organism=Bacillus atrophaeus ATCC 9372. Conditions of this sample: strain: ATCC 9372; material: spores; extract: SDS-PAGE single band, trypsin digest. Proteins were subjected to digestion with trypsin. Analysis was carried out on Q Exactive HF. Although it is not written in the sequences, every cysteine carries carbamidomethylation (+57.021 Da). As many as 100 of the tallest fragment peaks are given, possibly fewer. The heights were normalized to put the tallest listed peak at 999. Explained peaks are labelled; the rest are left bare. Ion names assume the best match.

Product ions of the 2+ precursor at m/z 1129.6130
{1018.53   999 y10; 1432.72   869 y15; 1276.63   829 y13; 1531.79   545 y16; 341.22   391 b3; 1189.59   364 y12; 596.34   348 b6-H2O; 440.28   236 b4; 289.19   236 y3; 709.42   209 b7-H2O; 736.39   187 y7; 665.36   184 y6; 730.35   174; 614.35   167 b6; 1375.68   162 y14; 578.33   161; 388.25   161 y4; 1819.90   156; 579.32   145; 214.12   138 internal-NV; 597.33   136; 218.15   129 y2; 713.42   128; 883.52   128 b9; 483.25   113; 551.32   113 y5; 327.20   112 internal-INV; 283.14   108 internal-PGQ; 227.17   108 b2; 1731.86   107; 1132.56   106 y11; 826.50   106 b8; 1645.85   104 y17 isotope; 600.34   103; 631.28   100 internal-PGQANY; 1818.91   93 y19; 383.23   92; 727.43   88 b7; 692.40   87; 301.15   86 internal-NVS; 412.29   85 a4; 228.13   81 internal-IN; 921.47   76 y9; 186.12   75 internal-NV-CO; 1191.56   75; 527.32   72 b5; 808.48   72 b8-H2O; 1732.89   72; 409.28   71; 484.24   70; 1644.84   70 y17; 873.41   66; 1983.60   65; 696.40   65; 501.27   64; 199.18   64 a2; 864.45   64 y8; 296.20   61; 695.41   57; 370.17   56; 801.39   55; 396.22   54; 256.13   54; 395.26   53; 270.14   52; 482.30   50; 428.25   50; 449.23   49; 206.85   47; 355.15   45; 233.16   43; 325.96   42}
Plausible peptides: {"IINVSSIVGVSGNPGQANYVAAK": 0.99}
Modifications: none | Formula: C99H164N28O32 | Calculated monoisotopic mass: 2257.2066 Da | Intensity explained: 75% | Cleavages seen: 20 of 22 | From protein: 3-oxoacyl-[acyl-carrier-protein] reductase (BATR1942_05750, A0ABN3Z7Z1) | Residues: 136-158 | Species: Bacillus atrophaeus | Measured neutral mass: 2257.211 Da